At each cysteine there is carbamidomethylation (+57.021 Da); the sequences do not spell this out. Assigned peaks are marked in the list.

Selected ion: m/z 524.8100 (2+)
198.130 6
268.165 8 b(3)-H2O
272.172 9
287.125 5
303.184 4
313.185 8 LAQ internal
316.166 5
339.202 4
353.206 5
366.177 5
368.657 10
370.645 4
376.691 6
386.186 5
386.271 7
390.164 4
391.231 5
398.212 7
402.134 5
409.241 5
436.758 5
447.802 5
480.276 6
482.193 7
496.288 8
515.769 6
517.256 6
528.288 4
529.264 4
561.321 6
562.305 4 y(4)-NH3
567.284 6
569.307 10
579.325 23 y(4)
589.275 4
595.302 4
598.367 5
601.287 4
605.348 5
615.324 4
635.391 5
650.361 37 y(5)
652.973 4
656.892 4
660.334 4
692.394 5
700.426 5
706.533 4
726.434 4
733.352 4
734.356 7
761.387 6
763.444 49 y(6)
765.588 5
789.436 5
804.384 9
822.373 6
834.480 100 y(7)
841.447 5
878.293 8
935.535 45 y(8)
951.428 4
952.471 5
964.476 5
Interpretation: ITALAQIYR
Posterior probability: 0.99
Not ruled out: none
Chemical formula: C48H81N13O13 | Bonds covered: 5 of 8 | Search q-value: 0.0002 | Protein: histidine kinase (phyK, A0A0H3CDH4) | Protein positions: 407-415 | Species: Caulobacter vibrioides | Neutral mass: 1047.605 Da | Residues whose order the peaks leave open: Q6-R9

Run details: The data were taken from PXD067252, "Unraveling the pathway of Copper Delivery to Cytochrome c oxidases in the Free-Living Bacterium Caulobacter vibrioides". This sample is of Caulobacter vibrioides NA1000 origin. Sample conditions: strain: NA1000; material: whole cells. The digesting enzyme was trypsin. Acquisition was done on timsTOF Pro.